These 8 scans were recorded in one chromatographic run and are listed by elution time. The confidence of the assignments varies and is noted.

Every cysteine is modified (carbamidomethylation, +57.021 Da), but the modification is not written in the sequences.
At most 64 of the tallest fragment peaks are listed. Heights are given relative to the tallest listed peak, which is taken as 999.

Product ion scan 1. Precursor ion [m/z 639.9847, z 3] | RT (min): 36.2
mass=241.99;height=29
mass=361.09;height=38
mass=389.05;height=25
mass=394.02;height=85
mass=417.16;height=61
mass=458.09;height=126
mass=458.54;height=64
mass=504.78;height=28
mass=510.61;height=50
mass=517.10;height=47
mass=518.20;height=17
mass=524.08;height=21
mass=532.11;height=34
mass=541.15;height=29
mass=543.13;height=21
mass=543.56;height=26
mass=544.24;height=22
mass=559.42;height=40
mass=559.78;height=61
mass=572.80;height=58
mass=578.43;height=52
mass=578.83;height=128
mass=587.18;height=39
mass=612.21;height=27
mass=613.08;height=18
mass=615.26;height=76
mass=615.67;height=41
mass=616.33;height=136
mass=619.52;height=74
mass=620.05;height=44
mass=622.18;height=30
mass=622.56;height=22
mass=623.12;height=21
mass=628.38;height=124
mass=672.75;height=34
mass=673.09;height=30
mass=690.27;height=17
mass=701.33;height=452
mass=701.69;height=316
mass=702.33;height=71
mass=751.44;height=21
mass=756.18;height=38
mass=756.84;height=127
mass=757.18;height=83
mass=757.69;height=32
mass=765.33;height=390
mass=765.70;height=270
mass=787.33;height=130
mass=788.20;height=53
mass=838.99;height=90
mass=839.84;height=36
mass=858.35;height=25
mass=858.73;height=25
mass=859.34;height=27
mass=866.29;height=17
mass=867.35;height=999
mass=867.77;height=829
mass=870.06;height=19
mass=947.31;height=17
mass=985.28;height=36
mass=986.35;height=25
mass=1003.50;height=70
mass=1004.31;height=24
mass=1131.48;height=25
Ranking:
1. ALGFQGDGSGIKPASN[Deamidated]GNAR	95%
Share of listed intensity explained: 49%; Bond coverage: 11 of 19
Matched peaks: 394.02 = y8++; 417.16 = y4; 458.09 = y9++; 532.11 = y5; 543.56 = y11++; 578.83 = y18+++; 616.33 = y19+++; 690.27 = y7; 701.33 = y15++; 751.44 = b16++; 757.18 = y16-NH3++; 765.33 = y16++; 787.33 = y8; 788.20 = y8 isotope; 838.99 = y17++; 867.35 = y18++; 1003.50 = b11; 1004.31 = b11 isotope; 1131.48 = b12

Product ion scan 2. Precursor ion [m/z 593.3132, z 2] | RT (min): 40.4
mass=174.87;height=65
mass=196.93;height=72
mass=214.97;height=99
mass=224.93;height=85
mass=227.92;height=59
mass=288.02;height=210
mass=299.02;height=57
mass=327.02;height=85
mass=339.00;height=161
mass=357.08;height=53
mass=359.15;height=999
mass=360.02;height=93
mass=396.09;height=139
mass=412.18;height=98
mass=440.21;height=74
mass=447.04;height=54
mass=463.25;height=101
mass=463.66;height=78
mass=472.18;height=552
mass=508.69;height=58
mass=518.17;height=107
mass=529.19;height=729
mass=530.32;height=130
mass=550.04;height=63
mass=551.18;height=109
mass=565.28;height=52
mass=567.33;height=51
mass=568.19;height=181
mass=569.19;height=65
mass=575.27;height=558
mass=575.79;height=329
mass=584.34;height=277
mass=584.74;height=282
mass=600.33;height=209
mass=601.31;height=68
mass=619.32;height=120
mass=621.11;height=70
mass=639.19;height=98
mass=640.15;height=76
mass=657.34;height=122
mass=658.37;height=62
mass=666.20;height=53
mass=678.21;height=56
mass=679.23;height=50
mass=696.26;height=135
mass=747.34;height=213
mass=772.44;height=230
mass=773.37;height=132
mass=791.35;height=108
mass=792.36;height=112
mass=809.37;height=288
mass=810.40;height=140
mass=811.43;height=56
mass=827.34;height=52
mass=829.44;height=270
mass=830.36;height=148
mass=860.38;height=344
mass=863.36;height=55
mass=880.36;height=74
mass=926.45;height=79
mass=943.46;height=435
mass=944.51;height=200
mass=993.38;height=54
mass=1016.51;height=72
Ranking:
1. EINGN[Deamidated]GAGIAIR	70%
Matched peaks: 214.97 = a2; 288.02 = y2; 357.08 = b3; 359.15 = y3; 360.02 = y3 isotope; 396.09 = b4-H2O; 472.18 = y4; 529.19 = b5; 530.32 = b5 isotope; 568.19 = b6-H2O; 584.34 = p-H2O++; 600.33 = y6; 601.31 = y6 isotope; 639.19 = b7-H2O; 657.34 = y7; 658.37 = y7 isotope; 696.26 = b8-H2O; 772.44 = y8; 773.37 = y8 isotope; 809.37 = b9-H2O; 810.40 = b9-H2O isotope; 827.34 = b9; 829.44 = y9; 830.36 = y9 isotope; 880.36 = b10-H2O; 926.45 = y10-NH3; 943.46 = y10; 944.51 = y10 isotope; 993.38 = b11-H2O

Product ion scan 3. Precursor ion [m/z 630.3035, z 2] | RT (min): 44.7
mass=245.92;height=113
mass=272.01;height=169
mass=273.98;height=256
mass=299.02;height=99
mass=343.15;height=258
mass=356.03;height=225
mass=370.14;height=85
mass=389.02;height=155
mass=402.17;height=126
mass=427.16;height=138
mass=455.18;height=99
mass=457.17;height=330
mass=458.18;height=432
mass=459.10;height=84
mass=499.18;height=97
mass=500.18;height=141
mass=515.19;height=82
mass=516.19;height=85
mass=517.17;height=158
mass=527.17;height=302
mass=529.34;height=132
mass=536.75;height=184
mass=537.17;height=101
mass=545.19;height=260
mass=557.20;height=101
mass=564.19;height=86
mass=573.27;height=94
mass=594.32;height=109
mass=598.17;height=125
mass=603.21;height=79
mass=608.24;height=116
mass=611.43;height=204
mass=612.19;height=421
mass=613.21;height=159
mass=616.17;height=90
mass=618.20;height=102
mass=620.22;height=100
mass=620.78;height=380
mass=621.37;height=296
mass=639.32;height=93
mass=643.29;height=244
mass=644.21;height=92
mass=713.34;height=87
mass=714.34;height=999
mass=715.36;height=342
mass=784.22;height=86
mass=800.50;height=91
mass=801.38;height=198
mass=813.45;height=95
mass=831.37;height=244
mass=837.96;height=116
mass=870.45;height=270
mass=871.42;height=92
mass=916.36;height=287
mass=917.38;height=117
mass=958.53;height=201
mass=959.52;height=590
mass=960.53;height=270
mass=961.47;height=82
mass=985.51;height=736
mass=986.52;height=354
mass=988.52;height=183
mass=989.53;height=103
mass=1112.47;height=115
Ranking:
1. SWDGVANADPVK with an M+1 precursor	90%
Share of listed intensity explained: 53%; Bond coverage: 9 of 11
Matched peaks: 273.98 = b2; 343.15 = y3; 389.02 = b3; 458.18 = y4; 459.10 = y4 isotope; 517.17 = a5; 527.17 = b5-H2O; 529.34 = y5; 545.19 = b5; 598.17 = b6-H2O; 616.17 = b6; 620.78 = p-H2O++; 643.29 = y6; 644.21 = y6 isotope; 713.34 = b7-NH3; 714.34 = y7; 715.36 = y7 isotope; 801.38 = b8; 813.45 = y8; 870.45 = y9; 871.42 = y9 isotope; 916.36 = b9; 917.38 = b9 isotope; 985.51 = y10; 986.52 = y10 isotope; 1112.47 = b11

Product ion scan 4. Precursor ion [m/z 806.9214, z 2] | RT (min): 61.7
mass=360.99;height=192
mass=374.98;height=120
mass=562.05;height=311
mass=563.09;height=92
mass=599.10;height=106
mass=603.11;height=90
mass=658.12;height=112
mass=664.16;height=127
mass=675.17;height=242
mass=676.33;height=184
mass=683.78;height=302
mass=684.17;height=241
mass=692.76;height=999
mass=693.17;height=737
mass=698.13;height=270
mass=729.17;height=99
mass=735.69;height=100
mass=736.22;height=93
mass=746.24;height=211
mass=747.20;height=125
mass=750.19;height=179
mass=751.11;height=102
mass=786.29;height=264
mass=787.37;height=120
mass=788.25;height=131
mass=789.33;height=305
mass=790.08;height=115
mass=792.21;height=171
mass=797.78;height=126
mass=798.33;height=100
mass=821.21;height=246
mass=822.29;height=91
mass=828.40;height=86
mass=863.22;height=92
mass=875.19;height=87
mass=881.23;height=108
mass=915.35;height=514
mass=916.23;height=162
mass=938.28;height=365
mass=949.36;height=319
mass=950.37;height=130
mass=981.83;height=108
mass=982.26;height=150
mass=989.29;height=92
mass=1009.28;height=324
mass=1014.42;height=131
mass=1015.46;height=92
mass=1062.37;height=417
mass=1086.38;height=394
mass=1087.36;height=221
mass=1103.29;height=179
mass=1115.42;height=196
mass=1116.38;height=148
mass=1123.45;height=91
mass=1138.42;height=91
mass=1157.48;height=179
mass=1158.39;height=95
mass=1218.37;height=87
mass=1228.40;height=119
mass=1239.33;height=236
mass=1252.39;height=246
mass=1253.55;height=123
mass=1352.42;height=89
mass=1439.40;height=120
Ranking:
1. AAIEAAHQAFLEWR	90%
Share of listed intensity explained: 30%; Bond coverage: 10 of 13
Matched peaks: 360.99 = y2; 562.05 = b11++; 603.11 = y4; 664.16 = b7; 735.69 = y12++; 750.19 = y5; 751.11 = y5 isotope; 792.21 = b8; 797.78 = p-H2O++; 821.21 = y6; 822.29 = y6 isotope; 863.22 = b9; 949.36 = y7; 950.37 = y7 isotope; 1086.38 = y8; 1087.36 = y8 isotope; 1123.45 = b11; 1157.48 = y9; 1158.39 = y9 isotope; 1228.40 = y10; 1252.39 = b12; 1253.55 = b12 isotope

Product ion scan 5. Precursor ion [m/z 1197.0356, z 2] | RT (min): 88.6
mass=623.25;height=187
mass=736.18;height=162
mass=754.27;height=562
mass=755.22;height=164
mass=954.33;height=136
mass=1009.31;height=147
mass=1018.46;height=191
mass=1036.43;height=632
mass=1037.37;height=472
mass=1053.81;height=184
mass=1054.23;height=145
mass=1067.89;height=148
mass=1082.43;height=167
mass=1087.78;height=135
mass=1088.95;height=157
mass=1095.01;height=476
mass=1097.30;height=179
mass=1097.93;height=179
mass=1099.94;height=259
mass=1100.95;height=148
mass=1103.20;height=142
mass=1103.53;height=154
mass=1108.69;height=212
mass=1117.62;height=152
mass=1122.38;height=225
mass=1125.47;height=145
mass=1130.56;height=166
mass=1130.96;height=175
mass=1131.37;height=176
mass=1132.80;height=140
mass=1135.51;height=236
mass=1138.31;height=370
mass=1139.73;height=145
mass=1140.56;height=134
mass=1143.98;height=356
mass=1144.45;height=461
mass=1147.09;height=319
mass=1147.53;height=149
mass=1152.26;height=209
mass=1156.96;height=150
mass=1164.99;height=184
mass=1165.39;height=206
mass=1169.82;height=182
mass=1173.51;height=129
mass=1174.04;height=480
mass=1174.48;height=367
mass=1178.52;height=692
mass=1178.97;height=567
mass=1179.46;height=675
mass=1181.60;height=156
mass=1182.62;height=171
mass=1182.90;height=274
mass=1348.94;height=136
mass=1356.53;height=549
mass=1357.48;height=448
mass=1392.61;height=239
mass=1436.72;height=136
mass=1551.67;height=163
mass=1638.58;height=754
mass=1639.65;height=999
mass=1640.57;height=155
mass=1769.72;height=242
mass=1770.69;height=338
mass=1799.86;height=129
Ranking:
1. HAISTIMPGQPMQMFESEEAAS with an M+1 precursor	90%
Share of listed intensity explained: 28%; Bond coverage: 6 of 21; From protein: RNA-binding protein Hfq (hfq, B5ZND2)
Matched peaks: 623.25 = b6; 754.27 = b7; 755.22 = b7 isotope; 1018.46 = b10-H2O; 1036.43 = b10; 1037.37 = b10 isotope; 1143.98 = b21++; 1356.53 = y12; 1357.48 = y12 isotope; 1392.61 = b13; 1638.58 = y15; 1769.72 = y16; 1799.86 = b16

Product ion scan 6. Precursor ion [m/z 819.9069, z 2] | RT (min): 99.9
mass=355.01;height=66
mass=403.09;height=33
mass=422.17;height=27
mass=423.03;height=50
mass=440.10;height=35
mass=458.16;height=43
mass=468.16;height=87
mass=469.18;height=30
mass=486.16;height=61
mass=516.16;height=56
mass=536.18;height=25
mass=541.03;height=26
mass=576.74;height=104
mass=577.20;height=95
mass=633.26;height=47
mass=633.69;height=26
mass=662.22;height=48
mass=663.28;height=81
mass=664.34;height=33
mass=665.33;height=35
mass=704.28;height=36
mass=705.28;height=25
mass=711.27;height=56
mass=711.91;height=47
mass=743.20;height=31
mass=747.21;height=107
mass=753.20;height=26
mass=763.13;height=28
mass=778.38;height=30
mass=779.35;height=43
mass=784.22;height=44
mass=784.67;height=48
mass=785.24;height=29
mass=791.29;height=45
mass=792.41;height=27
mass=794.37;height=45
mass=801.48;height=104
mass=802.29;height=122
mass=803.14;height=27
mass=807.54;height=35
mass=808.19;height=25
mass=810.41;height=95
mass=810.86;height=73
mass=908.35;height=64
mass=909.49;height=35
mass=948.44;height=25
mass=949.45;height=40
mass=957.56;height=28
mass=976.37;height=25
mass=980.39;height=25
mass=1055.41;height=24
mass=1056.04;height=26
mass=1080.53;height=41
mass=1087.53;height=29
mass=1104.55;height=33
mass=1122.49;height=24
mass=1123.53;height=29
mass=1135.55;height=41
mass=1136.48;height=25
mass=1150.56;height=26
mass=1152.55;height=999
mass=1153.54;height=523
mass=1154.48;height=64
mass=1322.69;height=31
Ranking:
1. ESVGLPFNMFLNNR with an M+1 precursor	99%
Share of listed intensity explained: 60%; Bond coverage: 10 of 13
Matched peaks: 355.01 = b4-H2O; 403.09 = y3; 458.16 = a5; 468.16 = b5-H2O; 486.16 = b5; 516.16 = y4; 576.74 = y9++; 633.26 = y10++; 663.28 = y5; 664.34 = y5 isotope; 711.27 = y12++; 794.37 = y6; 810.41 = p-H2O++; 908.35 = y7; 909.49 = y7 isotope; 1055.41 = y8; 1122.49 = b10; 1135.55 = y9-NH3; 1136.48 = y9-NH3 isotope; 1152.55 = y9; 1153.54 = y9 isotope; 1322.69 = y11

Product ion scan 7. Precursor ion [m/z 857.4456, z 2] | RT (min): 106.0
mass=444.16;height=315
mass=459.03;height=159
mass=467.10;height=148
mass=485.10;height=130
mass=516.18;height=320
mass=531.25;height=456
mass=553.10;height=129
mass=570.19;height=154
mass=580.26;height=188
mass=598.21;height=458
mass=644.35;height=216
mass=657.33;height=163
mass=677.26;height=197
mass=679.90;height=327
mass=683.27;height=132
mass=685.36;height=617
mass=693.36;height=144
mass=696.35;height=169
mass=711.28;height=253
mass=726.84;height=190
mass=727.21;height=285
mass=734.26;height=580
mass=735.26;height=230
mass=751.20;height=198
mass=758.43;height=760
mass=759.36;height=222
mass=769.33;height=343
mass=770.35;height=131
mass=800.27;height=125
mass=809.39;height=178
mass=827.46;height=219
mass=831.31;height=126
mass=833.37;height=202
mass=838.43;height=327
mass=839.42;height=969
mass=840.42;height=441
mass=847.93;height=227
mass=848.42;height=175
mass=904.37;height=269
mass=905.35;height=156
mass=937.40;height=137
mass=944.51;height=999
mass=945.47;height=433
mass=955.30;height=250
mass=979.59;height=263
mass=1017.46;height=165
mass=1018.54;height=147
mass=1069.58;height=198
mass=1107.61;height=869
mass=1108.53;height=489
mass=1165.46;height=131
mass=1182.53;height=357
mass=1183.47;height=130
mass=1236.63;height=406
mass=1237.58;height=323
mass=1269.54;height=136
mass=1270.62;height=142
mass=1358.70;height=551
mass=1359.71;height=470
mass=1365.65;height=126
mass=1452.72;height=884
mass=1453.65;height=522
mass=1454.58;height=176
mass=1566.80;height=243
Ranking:
1. FISEEYWNISALLK with an M+1 precursor	99%
Share of listed intensity explained: 45%; Bond coverage: 10 of 13
Matched peaks: 444.16 = y4; 531.25 = y5; 644.35 = y6; 683.27 = y11++; 726.84 = y12++; 758.43 = y7; 759.36 = y7 isotope; 769.33 = b6; 770.35 = b6 isotope; 847.93 = p-H2O++; 937.40 = b7-H2O; 944.51 = y8; 945.47 = y8 isotope; 955.30 = b7; 1107.61 = y9; 1108.53 = y9 isotope; 1165.46 = b9-NH3; 1182.53 = b9; 1183.47 = b9 isotope; 1236.63 = y10; 1237.58 = y10 isotope; 1269.54 = b10; 1365.65 = y11; 1452.72 = y12; 1566.80 = b13

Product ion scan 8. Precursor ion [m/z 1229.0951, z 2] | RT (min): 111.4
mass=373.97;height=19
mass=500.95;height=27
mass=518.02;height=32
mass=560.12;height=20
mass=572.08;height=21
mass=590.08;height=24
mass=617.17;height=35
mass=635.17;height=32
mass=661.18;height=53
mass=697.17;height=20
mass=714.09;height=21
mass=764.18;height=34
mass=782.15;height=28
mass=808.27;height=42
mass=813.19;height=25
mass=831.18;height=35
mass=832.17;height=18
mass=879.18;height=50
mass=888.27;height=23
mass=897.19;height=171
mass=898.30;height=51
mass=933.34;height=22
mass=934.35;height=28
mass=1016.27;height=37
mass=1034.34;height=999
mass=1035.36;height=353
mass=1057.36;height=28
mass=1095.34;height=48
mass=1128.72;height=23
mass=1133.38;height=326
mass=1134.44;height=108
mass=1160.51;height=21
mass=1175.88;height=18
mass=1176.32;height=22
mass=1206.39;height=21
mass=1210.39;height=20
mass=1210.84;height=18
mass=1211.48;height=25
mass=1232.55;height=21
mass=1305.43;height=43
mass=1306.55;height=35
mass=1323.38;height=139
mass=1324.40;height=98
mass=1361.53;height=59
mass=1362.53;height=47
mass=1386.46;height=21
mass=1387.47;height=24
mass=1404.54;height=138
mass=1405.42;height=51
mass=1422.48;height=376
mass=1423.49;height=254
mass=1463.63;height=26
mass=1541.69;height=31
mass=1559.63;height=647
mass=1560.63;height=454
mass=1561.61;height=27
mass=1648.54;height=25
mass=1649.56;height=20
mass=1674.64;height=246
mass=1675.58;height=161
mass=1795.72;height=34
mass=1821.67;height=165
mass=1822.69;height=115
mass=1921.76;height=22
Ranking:
1. SLGYDVFDPTEVVPEFTADAVGK with an M+1 precursor	99%
Share of listed intensity explained: 91%; Bond coverage: 11 of 22
Matched peaks: 373.97 = y4; 518.02 = b5-H2O; 560.12 = y6; 617.17 = b6-H2O; 635.17 = b6; 661.18 = y7; 764.18 = b7-H2O; 782.15 = b7; 808.27 = y8; 879.18 = b8-H2O; 897.19 = b8; 898.30 = b8 isotope; 1016.27 = y10-H2O; 1034.34 = y10; 1035.36 = y10 isotope; 1095.34 = b10; 1133.38 = y11; 1134.44 = y11 isotope; 1206.39 = b11-H2O; 1232.55 = y12; 1305.43 = b12-H2O; 1306.55 = b12-H2O isotope; 1323.38 = b12; 1324.40 = b12 isotope; 1361.53 = y13; 1362.53 = y13 isotope; 1404.54 = b13-H2O; 1405.42 = b13-H2O isotope; 1422.48 = b13; 1423.49 = b13 isotope; 1541.69 = y15-H2O; 1559.63 = y15; 1560.63 = y15 isotope; 1648.54 = b15; 1649.56 = b15 isotope; 1674.64 = y16; 1675.58 = y16 isotope; 1795.72 = b16; 1821.67 = y17; 1822.69 = y17 isotope

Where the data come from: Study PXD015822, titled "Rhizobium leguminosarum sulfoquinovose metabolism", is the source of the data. Sample from Rhizobium cf. leguminosarum. Sample details: material: whole cell lysate; treatment: sulfoquinovose. The sample was digested using trypsin. Precursors were fragmented using CID; instrument: LTQ Orbitrap Elite. Fragment tolerance: 0.5 m/z.